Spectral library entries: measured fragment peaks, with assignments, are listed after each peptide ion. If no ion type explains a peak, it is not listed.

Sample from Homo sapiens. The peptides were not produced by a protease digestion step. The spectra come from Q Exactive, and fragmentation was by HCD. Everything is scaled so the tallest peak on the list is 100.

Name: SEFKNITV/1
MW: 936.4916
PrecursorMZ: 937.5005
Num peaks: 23
72.08 9 immonium V
84.08 21 immonium K-NH3
86.10 18 immonium L/I
120.08 13 immonium F
217.08 19 b2
228.13 11 int(NI)
276.17 50 int(FK)
329.18 19 int(NIT)
364.15 20 b3
492.25 18 b4
503.30 12 int(FKNI)
574.36 19 y5
588.28 16 b5-H2O
589.26 17 b5-NH3
606.29 53 b5
691.38 25 a6
702.34 22 b6-NH3
719.37 100 b6
721.43 21 y6
802.41 9 b7-H2O
820.42 25 b7
919.49 11 precursor-H2O
920.47 19 precursor-NH3
Assignment confidence: confident

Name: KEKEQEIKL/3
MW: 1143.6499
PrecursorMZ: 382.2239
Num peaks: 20
84.05 11 immonium E-H2O
84.08 85 immonium K-NH3
86.10 100 immonium L/I
102.06 11 immonium E
132.10 31 y1
240.13 8 b2-H2O
241.12 4 b2-NH3
242.19 4 y2-H2O
258.14 4 b2
260.20 14 y2
373.28 4 y3
376.55 60 precursor-NH3^3
434.73 6 b7-NH3^2
443.24 4 b7^2
498.77 4 b8-NH3^2
499.78 12 y8-H2O^2
507.29 3 b8^2
755.35 5 b6-NH3
868.44 7 b7-NH3
885.47 7 b7
Assignment confidence: confident

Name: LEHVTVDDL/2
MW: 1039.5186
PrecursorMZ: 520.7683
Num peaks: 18
72.08 47 immonium V
74.06 6 immonium T
86.10 100 immonium L/I
102.06 8 immonium E
110.07 6 immonium H
132.10 56 y1
201.12 27 int(VT)
229.12 16 y2-H2O
231.06 8 int(DD)
247.13 17 y2
380.19 20 b3
479.26 17 b4
562.30 7 b5-H2O
580.31 15 b5
661.37 9 b6-H2O
679.38 12 b6
794.40 9 b7
909.43 15 b8
Assignment confidence: confident